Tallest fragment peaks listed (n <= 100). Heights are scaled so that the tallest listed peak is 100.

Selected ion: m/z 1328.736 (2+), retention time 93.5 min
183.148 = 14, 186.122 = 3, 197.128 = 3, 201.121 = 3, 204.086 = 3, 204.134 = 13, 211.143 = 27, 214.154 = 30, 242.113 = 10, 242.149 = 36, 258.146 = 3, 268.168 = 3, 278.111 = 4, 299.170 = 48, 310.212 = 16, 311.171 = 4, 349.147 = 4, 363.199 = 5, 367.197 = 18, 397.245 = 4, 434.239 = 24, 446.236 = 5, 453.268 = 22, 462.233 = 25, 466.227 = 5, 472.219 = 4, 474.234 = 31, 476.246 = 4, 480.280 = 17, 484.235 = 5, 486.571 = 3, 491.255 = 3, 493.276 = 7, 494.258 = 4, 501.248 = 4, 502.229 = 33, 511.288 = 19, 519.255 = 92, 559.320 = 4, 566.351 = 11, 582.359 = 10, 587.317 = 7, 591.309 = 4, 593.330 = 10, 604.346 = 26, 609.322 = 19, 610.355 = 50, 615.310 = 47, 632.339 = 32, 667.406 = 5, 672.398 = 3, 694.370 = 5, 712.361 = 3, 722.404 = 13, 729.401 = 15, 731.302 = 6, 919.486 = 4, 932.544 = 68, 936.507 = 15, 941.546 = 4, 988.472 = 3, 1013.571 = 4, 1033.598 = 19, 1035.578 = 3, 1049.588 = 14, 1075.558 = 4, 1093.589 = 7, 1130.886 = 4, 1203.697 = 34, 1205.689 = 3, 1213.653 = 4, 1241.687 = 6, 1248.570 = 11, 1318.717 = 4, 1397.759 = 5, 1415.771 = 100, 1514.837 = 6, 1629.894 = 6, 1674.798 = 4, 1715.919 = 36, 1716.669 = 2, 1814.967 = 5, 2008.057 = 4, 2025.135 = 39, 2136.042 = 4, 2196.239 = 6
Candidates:
1) (cam)-LAGYGLPLVSNVPDGLTPLLEIYGK 0.75
2) something else 0.25
Interpreted peaks: 1415.771: y13, 519.255: b5, 932.544: y8, 610.355: int PLVSNV, 299.170: b3, 2025.135: y19, 1715.919: y16, 242.149: b2, 1203.697: y11, 632.339: b6, 214.154: a2, 211.143: int LP, 604.346: a6, 462.233: b4, 434.239: a4, 453.268: int PLLE, 1033.598: y9, 511.288: int PLVSN, 609.322: y5, 367.197: y3, 480.280: y4, 310.212: int PLV, 729.401: b7, 183.148: int LP-CO, 204.134: y2, 722.404: y6, 566.351: int PLLEI, 1241.687: b12, 1514.837: y14, 484.235: int PDGLT, 1814.967: y17, 1397.759: y13-H2O, 311.171: int NVP, 397.245: int PLVS, 941.546: b9, 349.147: int AGYG, 1318.717: y12, 501.248: b5-H2O, 278.111: int GYG, 591.309: y5-H2O, 197.128: int VP, 186.122: y2-H2O

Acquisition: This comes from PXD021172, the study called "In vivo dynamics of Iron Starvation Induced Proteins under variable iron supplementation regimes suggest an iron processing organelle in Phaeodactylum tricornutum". The sample was prepared from Phaeodactylum tricornutum. The sample: material: cells. Proteolysis: trypsin. The data come from Q Exactive Plus.